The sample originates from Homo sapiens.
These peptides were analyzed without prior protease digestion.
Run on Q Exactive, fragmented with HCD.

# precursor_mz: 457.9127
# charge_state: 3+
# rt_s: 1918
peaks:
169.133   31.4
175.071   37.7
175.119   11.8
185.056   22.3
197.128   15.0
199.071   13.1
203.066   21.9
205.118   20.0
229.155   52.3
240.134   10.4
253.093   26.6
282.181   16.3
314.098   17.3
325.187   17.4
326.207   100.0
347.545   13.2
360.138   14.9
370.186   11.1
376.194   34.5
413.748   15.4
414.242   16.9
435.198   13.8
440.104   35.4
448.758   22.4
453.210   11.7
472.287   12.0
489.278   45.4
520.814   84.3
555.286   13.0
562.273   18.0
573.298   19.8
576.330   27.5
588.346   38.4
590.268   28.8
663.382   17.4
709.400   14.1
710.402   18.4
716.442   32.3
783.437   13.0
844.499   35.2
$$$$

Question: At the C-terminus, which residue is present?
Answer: Arginine, i.e. R.

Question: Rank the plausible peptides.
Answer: DSEPVQKVLSNR
Confidence in the match: firm, 99%

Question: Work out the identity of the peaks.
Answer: [(169.13, "int. PV-CO"), (175.07, "a2+"), (175.12, "y1+"), (185.06, "b2-H2O+"), (197.13, "int. PV"), (203.07, "b2+"), (314.10, "b3-H2O+"), (325.19, "int. PVQ"), (347.55, "y9+++"), (376.19, "y3+"), (413.75, "y7-H2O++"), (414.24, "y7-NH3++"), (472.29, "y8++"), (489.28, "y4+"), (520.81, "y9++"), (576.33, "y10-H2O++"), (588.35, "y5+"), (716.44, "y6+"), (844.50, "y7+")]